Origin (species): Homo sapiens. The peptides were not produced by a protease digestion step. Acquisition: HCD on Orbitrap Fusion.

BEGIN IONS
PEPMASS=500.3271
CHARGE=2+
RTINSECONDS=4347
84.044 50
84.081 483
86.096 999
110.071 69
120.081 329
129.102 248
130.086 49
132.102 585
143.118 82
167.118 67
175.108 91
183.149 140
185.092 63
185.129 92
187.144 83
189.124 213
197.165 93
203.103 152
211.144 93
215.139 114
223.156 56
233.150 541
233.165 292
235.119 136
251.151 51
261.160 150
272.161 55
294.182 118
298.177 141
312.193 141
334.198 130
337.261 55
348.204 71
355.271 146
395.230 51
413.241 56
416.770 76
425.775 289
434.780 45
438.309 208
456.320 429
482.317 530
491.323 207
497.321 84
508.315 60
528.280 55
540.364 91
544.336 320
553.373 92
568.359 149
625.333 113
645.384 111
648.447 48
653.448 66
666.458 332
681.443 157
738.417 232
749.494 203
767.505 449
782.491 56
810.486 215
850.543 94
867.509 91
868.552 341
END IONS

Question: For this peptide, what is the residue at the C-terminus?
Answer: Leucine or isoleucine, symbol L/I.

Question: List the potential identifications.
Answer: KLLTPITTL - 99%

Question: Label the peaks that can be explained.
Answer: 132.102 [y(1)] | 233.150 [y(2)] | 334.198 [y(3)] | 544.336 [y(5)] | 645.384 [y(6)] | 355.271 [b(3)] | 456.320 [b(4)] | 553.373 [b(5)] | 666.458 [b(6)] | 767.505 [b(7)] | 868.552 [b(8)] | 434.780 [b(8)++] | 215.139 [y(2)-H2O] | 337.261 [b(3)-H2O] | 438.309 [b(4)-H2O] | 648.447 [b(6)-H2O] | 749.494 [b(7)-H2O] | 850.543 [b(8)-H2O] | 425.775 [b(8)-H2O++] | 491.323 [parent-H2O++] | 175.108 [internal TT-CO] | 183.149 [internal PI-CO] | 185.092 [internal TT-H2O] | 203.103 [internal TT] | 211.144 [internal PI] | 294.182 [internal LTP-H2O] | 312.193 [internal LTP] | 413.241 [internal TPIT] | 84.081 [imm K-NH3] | 86.096 [imm L/I]
Probably mixed in: RVLQALEGL, 2+, precursor 499.80. Ions: 189.124 [y(2)] | 497.321 [b(4)] | 568.359 [b(5)] | 681.443 [b(6)] | 810.486 [b(7)] | 867.509 [b(8)]